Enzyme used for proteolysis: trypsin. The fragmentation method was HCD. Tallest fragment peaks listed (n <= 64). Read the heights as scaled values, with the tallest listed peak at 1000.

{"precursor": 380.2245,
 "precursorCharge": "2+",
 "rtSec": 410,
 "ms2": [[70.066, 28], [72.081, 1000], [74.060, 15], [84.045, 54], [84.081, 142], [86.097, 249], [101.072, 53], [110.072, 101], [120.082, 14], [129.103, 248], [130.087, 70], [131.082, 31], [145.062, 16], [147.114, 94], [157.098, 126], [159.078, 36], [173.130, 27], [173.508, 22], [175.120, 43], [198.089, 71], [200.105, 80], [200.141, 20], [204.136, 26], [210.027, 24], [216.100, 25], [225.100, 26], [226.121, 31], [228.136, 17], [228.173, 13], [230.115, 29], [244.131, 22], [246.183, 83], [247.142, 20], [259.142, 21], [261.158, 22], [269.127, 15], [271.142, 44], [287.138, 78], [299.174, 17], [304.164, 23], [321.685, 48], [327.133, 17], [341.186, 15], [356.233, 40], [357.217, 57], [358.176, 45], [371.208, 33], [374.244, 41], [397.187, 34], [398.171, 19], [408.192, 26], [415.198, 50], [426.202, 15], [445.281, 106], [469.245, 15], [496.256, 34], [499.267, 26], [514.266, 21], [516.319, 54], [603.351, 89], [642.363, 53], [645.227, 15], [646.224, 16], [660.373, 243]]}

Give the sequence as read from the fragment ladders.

The neutral mass of the precursor (m/z 380.2245, 2+) is 758.434 Da.

y series, C-terminal residue first, counted from water plus a proton (19.018):
y1 147.114: +128.096 = K
y2 246.183: +99.069 = V
y3 374.244: +128.061 = Q
y4 445.281: +71.037 = A
y5 516.319: +71.038 = A
y6 603.351: +87.032 = S
y7 660.373: +57.022 = G
From the last y ion to the intact peptide (MH+): 99.07 = V

b series, read from the N-terminus, beginning at a proton (1.007):
b 157.098: +156.091 = maybe R, or G + V; order not shown
b 244.131: +87.033 = S
b 514.266: +270.135 = maybe N + R; order not shown
Difference between MH+ less water and the last b ion: 227.17 = maybe K + V; order not shown

The match is the peptide VGSAAQVK. Its calculated mass is 758.429 Da.

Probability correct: 99%
Assignments: 72.081 = imm. V, 129.103 = a2, 660.373 = y7, 84.081 = imm. K-NH3, 157.098 = b2, 445.281 = y4, 147.114 = y1, 603.351 = y6, 246.183 = y2, 200.105 = int. AQ, 287.138 = int. GSAA, 198.089 = int. GSA-H2O, 130.087 = y1-NH3, 357.217 = y3-NH3, 84.045 = imm. Q-NH3, 516.319 = y5, 642.363 = y7-H2O, 101.072 = imm. Q, 321.685 = y7-H2O²⁺, 358.176 = int. SAAQ, 271.142 = int. AAQ, 374.244 = y3, 356.233 = y3-H2O, 159.078 = int. SA, 496.256 = b6-H2O, 131.082 = int. SA-CO, 226.121 = b3-H2O, 230.115 = int. SAA, 216.100 = int. GSA, 244.131 = b3, 514.266 = b6, 200.141 = int. QV-CO, 299.174 = int. AQV, 228.136 = int. QV, 145.062 = int. GS, 228.173 = y2-H2O